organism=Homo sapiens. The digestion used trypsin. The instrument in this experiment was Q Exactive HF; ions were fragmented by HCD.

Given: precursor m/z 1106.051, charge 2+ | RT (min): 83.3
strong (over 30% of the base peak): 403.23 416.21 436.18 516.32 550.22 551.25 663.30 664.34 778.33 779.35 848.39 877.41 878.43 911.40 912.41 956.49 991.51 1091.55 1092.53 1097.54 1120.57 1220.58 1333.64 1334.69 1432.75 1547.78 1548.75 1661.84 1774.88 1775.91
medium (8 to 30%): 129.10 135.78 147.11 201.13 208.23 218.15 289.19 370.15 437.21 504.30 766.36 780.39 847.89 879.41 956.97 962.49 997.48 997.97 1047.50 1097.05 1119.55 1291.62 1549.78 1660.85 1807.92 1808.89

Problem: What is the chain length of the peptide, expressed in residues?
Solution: Residue count: 20.

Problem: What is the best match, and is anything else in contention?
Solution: LGEHNIDVLEGNEQFINAAK 0.99

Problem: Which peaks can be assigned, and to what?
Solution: y1 at 147.11 | y2 at 218.15 | y3 at 289.19 | y4 at 403.23 | y5 at 516.32 | y10 at 1091.55 | y11 at 1220.58 | y13 at 1432.75 | y14 at 1547.78 | y15 at 1660.85 | y16 at 1774.88 | y17++ at 956.49 | b4 at 437.21 | b5 at 551.25 | b6 at 664.34 | b7 at 779.35 | b8 at 878.43 | b9 at 991.51 | b10 at 1120.57 | b12 at 1291.62 | b14 at 1548.75 | b15++ at 848.39 | b16 at 1808.89 | b18++ at 997.48 | y1-H2O at 129.10 | y2-NH3 at 201.13 | b14-NH3++ at 766.36 | precursor-H2O++ at 1097.05 | precursor-NH3++ at 1097.54

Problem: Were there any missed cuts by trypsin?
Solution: None present.

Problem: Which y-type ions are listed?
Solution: y1, y2, y3, y4, y5, y10, y11, y13, y14, y15, y16 and y17.